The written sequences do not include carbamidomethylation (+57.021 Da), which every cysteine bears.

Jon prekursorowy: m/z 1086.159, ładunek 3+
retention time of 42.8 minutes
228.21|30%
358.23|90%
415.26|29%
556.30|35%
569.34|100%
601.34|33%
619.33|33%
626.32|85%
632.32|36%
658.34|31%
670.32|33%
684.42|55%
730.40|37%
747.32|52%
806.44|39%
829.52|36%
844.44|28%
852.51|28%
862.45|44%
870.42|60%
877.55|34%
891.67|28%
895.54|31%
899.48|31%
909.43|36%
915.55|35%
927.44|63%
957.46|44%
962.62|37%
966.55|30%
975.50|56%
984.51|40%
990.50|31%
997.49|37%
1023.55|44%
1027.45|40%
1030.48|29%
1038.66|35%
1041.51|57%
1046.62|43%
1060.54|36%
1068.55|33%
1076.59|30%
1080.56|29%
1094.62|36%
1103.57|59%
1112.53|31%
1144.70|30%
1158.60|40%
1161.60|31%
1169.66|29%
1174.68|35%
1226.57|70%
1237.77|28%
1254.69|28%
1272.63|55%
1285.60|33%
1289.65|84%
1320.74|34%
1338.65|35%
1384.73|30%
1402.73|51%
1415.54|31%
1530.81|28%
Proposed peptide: VQEQFDDLQGELQQMLQGGAGGGPM[+15.9949]GPGGPGAGG
Probability correct: 0.98
Could also be: n/a
Share of listed intensity explained: 49% | Backbone bonds with an ion: 20 of 33 | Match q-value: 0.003 | Measured neutral mass: 3255.455 Da | Termini: one end was not made by the enzyme
Explained peaks: b2 (228.21) | y5 (358.23) | y6 (415.26) | y8 (569.34) | y9 (626.32) | b5 (632.32) | b6 (747.32) | b7-H2O (844.44) | y11-H2O (852.51) | b7 (862.45) | y11 (870.42) | y12-H2O (909.43) | y12 (927.44) | b8-H2O (957.46) | y13-H2O (966.55) | b8 (975.50) | y13 (984.51) | y14 (1041.51) | p-H2O^3+ (1080.56) | b9 (1103.57) | y15 (1112.53) | y16 (1169.66) | y17 (1226.57) | b11 (1289.65) | b12 (1402.73) | b13 (1530.81)

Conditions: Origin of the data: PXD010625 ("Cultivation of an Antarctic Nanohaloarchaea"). Sample details: run type: fraction series; organism: Candidatus Nanohaloarchaeum antarcticus with Halorubrum lacusprofundi (enrichment co-culture); material: cells (whole cell protein extract); extract: SDS-PAGE gel slice, in-gel trypsin digest; fraction: gel slice below 52 kDa. Digestion enzyme: trypsin. Acquired on Orbitrap Fusion Lumos. Fragment m/z values are accurate only to about 0.5.